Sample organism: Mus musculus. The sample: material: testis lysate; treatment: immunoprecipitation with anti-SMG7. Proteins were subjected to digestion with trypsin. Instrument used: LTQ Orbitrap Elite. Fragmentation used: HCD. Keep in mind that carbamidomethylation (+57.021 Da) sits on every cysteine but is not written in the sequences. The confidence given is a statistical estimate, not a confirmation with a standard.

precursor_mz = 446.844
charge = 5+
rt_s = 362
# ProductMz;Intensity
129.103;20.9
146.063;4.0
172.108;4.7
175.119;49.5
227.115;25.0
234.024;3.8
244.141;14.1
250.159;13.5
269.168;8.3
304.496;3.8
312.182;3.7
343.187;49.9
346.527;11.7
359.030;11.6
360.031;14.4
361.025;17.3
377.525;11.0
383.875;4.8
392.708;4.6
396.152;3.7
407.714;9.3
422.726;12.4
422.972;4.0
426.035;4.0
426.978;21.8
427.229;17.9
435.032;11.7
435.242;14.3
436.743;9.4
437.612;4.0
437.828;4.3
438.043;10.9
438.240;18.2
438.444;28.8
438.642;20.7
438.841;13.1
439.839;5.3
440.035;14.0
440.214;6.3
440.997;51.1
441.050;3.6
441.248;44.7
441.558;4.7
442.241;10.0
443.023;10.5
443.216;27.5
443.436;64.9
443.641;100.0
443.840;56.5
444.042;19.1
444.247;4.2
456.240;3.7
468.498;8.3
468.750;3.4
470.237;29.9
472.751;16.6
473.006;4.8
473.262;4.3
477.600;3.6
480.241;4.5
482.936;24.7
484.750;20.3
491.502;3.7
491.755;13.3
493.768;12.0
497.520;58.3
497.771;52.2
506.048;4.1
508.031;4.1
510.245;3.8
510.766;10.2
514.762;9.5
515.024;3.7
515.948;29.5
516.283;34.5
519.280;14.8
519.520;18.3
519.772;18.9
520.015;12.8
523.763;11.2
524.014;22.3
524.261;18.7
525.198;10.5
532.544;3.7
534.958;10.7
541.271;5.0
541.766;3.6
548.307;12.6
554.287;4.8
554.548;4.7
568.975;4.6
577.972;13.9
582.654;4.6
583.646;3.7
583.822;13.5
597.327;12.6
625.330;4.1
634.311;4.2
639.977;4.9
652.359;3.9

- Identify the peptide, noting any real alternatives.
  SRPETGRPRPKGPEGERPAR (99%)

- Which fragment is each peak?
  172.11 = y3^2 | 175.12 = y1 | 227.12 = b2-NH3 | 244.14 = b2 | 250.16 = y4^2 | 304.50 = y8^3 | 343.19 = y6^2 | 346.53 = b9^3 | 392.71 = b7^2 | 407.71 = y7^2 | 442.24 = a4 | 443.44 = precursor-NH3^5 | 456.24 = y8^2 | 470.24 = b4 | 482.94 = y13^3 | 484.75 = y9^2 | 510.77 = b9-NH3^2 | 515.95 = b14^3 | 516.28 = b14^3 M+1 | 519.28 = b9^2 | 534.96 = b15^3 | 541.27 = int. PETGR | 577.97 = b16^3 | 597.33 = y11^2